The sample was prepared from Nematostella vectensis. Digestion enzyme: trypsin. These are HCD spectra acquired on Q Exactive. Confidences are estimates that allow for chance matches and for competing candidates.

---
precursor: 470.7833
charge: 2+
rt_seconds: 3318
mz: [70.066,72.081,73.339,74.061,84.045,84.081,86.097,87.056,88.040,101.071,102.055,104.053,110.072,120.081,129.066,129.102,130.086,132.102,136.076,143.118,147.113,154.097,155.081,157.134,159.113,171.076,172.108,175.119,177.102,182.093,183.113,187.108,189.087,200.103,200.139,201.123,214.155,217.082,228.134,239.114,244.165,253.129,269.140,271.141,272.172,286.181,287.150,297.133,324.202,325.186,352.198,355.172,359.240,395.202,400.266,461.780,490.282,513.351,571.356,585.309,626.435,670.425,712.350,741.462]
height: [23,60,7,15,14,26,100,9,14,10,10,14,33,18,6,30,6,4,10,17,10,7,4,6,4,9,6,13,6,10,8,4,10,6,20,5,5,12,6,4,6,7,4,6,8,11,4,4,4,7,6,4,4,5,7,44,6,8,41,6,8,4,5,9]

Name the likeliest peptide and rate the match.
  QAAVPLVSR (95%)

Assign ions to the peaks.
y1	175.12
y5	571.36
y5²⁺	286.18
y6	670.43
y7	741.46
b2	200.10
b3	271.14
b2-H2O	182.09
b3-H2O	253.13
b4-H2O	352.20
a1	101.07
a2	172.11
precursor-H2O²⁺	461.78
int. VS-CO	159.11
int. VS	187.11
imm P	70.07
imm V	72.08
imm Q-NH3	84.05
imm L/I	86.10

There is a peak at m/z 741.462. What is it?
The annotation at m/z 741.462 is y7, which stands for the last 7 residues (AVPLVSR), charge 1+.

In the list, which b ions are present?
b2 and b3.

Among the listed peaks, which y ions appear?
y1, y5, y6 and y7.